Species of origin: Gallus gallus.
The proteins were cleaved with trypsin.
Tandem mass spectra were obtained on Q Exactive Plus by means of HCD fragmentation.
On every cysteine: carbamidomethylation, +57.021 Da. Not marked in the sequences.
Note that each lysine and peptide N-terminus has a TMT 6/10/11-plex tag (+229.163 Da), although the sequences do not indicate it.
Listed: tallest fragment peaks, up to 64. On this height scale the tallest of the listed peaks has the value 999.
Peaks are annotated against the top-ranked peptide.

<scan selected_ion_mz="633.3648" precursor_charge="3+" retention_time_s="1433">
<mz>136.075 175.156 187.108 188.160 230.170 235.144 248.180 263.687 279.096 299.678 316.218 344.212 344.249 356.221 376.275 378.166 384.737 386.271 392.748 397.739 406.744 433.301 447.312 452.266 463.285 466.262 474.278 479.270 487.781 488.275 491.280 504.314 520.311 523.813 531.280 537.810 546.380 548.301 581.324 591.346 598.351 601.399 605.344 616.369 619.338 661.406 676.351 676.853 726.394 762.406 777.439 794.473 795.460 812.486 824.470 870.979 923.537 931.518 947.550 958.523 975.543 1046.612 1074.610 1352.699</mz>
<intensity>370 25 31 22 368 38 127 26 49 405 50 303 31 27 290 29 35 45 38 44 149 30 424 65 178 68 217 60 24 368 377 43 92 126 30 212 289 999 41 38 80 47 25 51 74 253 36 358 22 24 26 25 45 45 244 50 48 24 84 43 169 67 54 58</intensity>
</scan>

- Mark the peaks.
  y1 376.275; y2 447.312; y3 546.380; y4 661.406; y5 824.470; y6 923.537; b1 386.271; b3 598.351; b3²⁺ 299.678; b4²⁺ 356.221; b5 812.486; b5²⁺ 406.744; b6 975.543; b6²⁺ 488.275; b7 1074.610; b7²⁺ 537.810; b8²⁺ 619.338; b9 1352.699; b9²⁺ 676.853; b10²⁺ 726.394; b3-NH3 581.324; b5-H2O 794.473; b5-NH3 795.460; b5-H2O²⁺ 397.739; b6-NH3 958.523; b6-H2O²⁺ 479.270; a6 947.550; a7 1046.612; YD internal 279.096; VYD internal 378.166; Imm-Y 136.075; whole tag 230.170

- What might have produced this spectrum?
  RPDITYVYDVAK
Probability: 0.99